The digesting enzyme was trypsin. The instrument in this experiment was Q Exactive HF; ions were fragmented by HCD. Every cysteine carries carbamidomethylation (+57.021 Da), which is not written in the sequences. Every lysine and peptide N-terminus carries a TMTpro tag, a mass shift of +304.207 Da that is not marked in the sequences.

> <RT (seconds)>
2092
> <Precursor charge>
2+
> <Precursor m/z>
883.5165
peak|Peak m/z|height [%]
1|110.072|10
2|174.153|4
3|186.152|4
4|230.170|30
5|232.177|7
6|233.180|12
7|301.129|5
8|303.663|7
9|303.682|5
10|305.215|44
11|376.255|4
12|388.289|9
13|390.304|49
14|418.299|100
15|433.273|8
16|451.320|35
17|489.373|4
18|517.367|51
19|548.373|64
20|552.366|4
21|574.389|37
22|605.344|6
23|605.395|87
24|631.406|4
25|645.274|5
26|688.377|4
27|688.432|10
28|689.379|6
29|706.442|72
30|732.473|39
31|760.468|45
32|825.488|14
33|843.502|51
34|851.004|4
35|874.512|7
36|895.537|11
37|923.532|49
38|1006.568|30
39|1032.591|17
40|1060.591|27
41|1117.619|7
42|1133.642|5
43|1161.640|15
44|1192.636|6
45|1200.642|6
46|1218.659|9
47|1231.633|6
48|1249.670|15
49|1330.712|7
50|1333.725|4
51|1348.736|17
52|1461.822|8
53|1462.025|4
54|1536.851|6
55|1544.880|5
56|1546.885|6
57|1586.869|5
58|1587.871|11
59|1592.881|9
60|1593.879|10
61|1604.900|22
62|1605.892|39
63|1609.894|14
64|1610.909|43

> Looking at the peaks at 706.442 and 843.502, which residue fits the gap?
The spacing of 137.060 matches histidine (H), whose residue mass is 137.059.

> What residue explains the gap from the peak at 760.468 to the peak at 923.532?
Observed difference: 163.064. Matching residue: tyrosine (Y). Residue mass: 163.063.

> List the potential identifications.
IVGWYHTGPK
Probability correct: 99%

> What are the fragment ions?
b1+ = 418.30 | y3+ = 605.40 | y4+ = 706.44 | y2+ = 548.37 | y5+ = 843.50 | b2+ = 517.37 | a1+ = 390.30 | b5+ = 923.53 | b4+ = 760.47 | intact tag = 305.22 | a4+ = 732.47 | b3+ = 574.39 | y1+ = 451.32 | y6+ = 1006.57 | b6+ = 1060.59 | y9+ = 1348.74 | a6+ = 1032.59 | y8+ = 1249.67 | b7+ = 1161.64 | y5-H2O+ = 825.49 | a5+ = 895.54 | y4-H2O+ = 688.43 | imm. H = 110.07 | b8+ = 1218.66 | precursor-H2O++ = 874.51 | b8-H2O+ = 1200.64 | y7+ = 1192.64 | int YH = 301.13 | a7+ = 1133.64 | a2+ = 489.37